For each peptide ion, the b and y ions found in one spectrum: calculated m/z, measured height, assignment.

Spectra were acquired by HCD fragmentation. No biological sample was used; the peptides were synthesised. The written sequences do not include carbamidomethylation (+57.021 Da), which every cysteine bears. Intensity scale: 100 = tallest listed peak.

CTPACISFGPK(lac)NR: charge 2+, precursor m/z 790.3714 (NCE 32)
<pre>
175.119 8 <y(1)>;
262.086 1 <b(2)>;
289.162 6 <y(2)>;
430.175 1 <b(4)>;
439.230 1 <y(7)(2+)>;
489.278 1 <y(3)>;
495.772 1 <y(8)(2+)>;
586.331 18 <y(4)>;
590.206 1 <b(5)>;
643.352 57 <y(5)>;
703.290 1 <b(6)>;
790.421 81 <y(6)>;
877.453 100 <y(7)>;
990.537 34 <y(8)>
</pre>

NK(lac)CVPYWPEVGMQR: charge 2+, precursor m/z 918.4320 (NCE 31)
<pre>
175.119 22 <y(1)>;
303.178 2 <y(2)>;
315.166 74 <b(2)>;
408.705 1 <y(7)(2+)>;
434.218 1 <y(3)>;
475.197 1 <b(3)>;
491.239 7 <y(4)>;
501.745 1 <y(8)(2+)>;
583.277 2 <y(9)(2+)>;
590.308 9 <y(5)>;
671.318 4 <b(5)>;
701.827 3 <b(11)(2+)>;
719.350 1 <y(6)>;
816.403 32 <y(7)>;
831.376 1 <b(13)(2+)>;
1002.483 10 <y(8)>;
1117.514 2 <b(8)>;
1165.546 4 <y(9)>;
1262.599 100 <y(10)>;
1345.625 1 <b(10)>;
1361.667 6 <y(11)>
</pre>

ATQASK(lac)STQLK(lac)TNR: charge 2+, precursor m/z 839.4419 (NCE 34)
<pre>
175.119 18 <y(1)>;
289.162 13 <y(2)>;
301.151 20 <b(3)>;
372.188 11 <b(4)>;
390.210 35 <y(3)>;
459.220 6 <b(5)>;
590.326 31 <y(4)>;
703.410 20 <y(5)>;
831.468 22 <y(6)>;
932.516 32 <y(7)>;
1019.548 100 <y(8)>;
1219.664 33 <y(9)>;
1306.696 82 <y(10)>;
1377.733 48 <y(11)>
</pre>

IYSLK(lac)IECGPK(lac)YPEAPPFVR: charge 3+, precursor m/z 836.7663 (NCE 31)
<pre>
175.119 9 <y(1)>;
259.658 1 <y(4)(2+)>;
274.187 3 <y(2)>;
277.155 4 <b(2)>;
308.184 7 <y(5)(2+)>;
364.187 6 <b(3)>;
408.224 1 <y(7)(2+)>;
421.256 1 <y(3)>;
456.751 30 <y(8)(2+)>;
460.260 1 <b(7)(2+)>;
477.271 4 <b(4)>;
518.309 5 <y(4)>;
538.282 2 <y(9)(2+)>;
615.361 45 <y(5)>;
677.387 11 <b(5)>;
686.398 31 <y(6)>;
686.867 4 <y(11)(2+)>;
790.471 5 <b(6)>;
815.441 10 <y(7)>;
847.429 1 <b(13)(2+)>;
911.950 1 <b(14)(2+)>;
912.494 100 <y(8)>;
919.513 4 <b(7)>;
995.995 2 <b(16)(2+)>;
1075.557 23 <y(9)>;
1079.544 1 <b(8)>;
1136.566 2 <b(9)>;
1372.726 1 <y(11)>;
1429.747 1 <y(12)>
</pre>

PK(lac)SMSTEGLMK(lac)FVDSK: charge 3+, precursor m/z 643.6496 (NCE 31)
<pre>
147.113 54 <y(1)>;
175.090 2 <y(3)(2+)>;
234.145 85 <y(2)>;
298.176 32 <b(2)>;
349.172 47 <y(3)>;
385.208 17 <b(3)>;
417.189 3 <b(7)(2+)>;
445.700 15 <b(8)(2+)>;
448.240 50 <y(4)>;
463.736 17 <y(7)(2+)>;
502.242 7 <b(9)(2+)>;
516.249 13 <b(4)>;
520.278 5 <y(8)(2+)>;
595.309 82 <y(5)>;
603.281 5 <b(5)>;
667.820 9 <b(11)(2+)>;
795.425 100 <y(6)>;
816.386 3 <y(14)(2+)>;
833.371 14 <b(7)>;
890.392 26 <b(8)>;
916.444 5 <y(15)(2+)>;
926.465 93 <y(7)>;
1003.477 13 <b(9)>;
1039.549 2 <y(8)>;
1134.517 3 <b(10)>
</pre>

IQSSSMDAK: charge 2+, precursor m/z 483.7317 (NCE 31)
<pre>
147.113 17 <y(1)>;
218.150 35 <y(2)>;
242.150 37 <b(2)>;
319.644 2 <y(6)(2+)>;
329.182 5 <b(3)>;
333.177 14 <y(3)>;
363.160 1 <y(7)(2+)>;
416.214 1 <b(4)>;
427.190 1 <y(8)(2+)>;
464.217 10 <y(4)>;
551.249 16 <y(5)>;
634.286 1 <b(6)>;
638.281 17 <y(6)>;
725.313 100 <y(7)>;
749.313 1 <b(7)>;
820.351 1 <b(8)>;
853.372 14 <y(8)>
</pre>

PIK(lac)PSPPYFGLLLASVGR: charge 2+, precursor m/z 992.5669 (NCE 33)
<pre>
175.119 5 <y(1)>;
211.144 14 <b(2)>;
232.140 3 <y(2)>;
331.209 2 <y(3)>;
411.260 49 <b(3)>;
418.241 5 <y(4)>;
489.278 5 <y(5)>;
508.313 3 <b(4)>;
550.295 1 <b(9)(2+)>;
595.345 3 <b(5)>;
602.362 6 <y(6)>;
646.872 3 <y(12)(2+)>;
692.398 1 <b(6)>;
695.398 36 <y(13)(2+)>;
715.446 6 <y(7)>;
787.440 1 <y(15)(2+)>;
789.451 1 <b(7)>;
828.530 2 <y(8)>;
885.552 11 <y(9)>;
887.499 2 <y(16)(2+)>;
1032.620 11 <y(10)>;
1195.683 6 <y(11)>;
1292.736 20 <y(12)>;
1389.789 39 <y(13)>;
1476.821 13 <y(14)>;
1573.874 100 <y(15)>;
1773.990 3 <y(16)>
</pre>

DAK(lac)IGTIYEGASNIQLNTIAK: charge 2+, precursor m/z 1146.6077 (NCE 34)
<pre>
147.113 5 <y(1)>;
187.071 4 <b(2)>;
218.150 10 <y(2)>;
331.234 4 <y(3)>;
387.187 100 <b(3)>;
432.282 6 <y(4)>;
500.271 12 <b(4)>;
546.325 8 <y(5)>;
658.341 3 <b(6)>;
659.409 14 <y(6)>;
771.425 3 <b(7)>;
787.467 9 <y(7)>;
900.551 2 <y(8)>;
1014.594 3 <y(9)>;
1101.626 7 <y(10)>;
1172.663 2 <y(11)>;
1229.685 10 <y(12)>;
1358.727 6 <y(13)>;
1521.791 13 <y(14)>;
1634.875 2 <y(15)>;
1792.944 4 <y(17)>
</pre>

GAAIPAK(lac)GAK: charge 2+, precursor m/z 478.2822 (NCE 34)
<pre>
129.066 15 <b(2)>;
147.113 2 <y(1)>;
200.103 49 <b(3)>;
218.150 1 <y(2)>;
275.171 6 <y(3)>;
313.187 2 <b(4)>;
322.192 15 <y(6)(2+)>;
378.734 1 <y(7)(2+)>;
475.287 16 <y(4)>;
546.325 9 <y(5)>;
643.377 100 <y(6)>;
756.461 5 <y(7)>;
827.499 3 <y(8)>
</pre>

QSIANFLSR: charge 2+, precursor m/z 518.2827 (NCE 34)
<pre>
175.119 4 <y(1)>;
216.098 100 <b(2)>;
329.182 81 <b(3)>;
400.219 20 <b(4)>;
514.262 3 <b(5)>;
522.303 5 <y(4)>;
636.346 58 <y(5)>;
707.383 57 <y(6)>;
820.468 8 <y(7)>
</pre>

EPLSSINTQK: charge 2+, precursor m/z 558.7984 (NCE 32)
<pre>
147.113 48 <y(1)>;
227.103 8 <b(2)>;
275.171 11 <y(2)>;
376.219 9 <y(3)>;
427.219 3 <b(4)>;
445.751 1 <y(8)(2+)>;
490.262 34 <y(4)>;
494.277 15 <y(9)(2+)>;
603.346 25 <y(5)>;
627.335 1 <b(6)>;
690.378 57 <y(6)>;
741.378 4 <b(7)>;
777.410 100 <y(7)>;
890.494 31 <y(8)>;
970.484 1 <b(9)>;
987.547 6 <y(9)>
</pre>

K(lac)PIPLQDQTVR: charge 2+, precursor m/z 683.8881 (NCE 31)
<pre>
175.119 18 <y(1)>;
274.187 1 <y(2)>;
298.176 32 <b(2)>;
373.693 1 <y(6)(2+)>;
375.231 2 <b(6)(2+)>;
375.235 2 <y(3)>;
411.260 100 <b(3)>;
430.235 4 <y(7)(2+)>;
478.762 23 <y(8)(2+)>;
503.294 14 <y(4)>;
508.313 1 <b(4)>;
535.304 6 <y(9)(2+)>;
583.830 2 <y(10)(2+)>;
596.832 1 <b(10)(2+)>;
618.321 2 <y(5)>;
621.397 1 <b(5)>;
746.379 3 <y(6)>;
859.463 7 <y(7)>;
864.483 1 <b(7)>;
956.516 96 <y(8)>;
1069.600 14 <y(9)>;
1166.653 8 <y(10)>
</pre>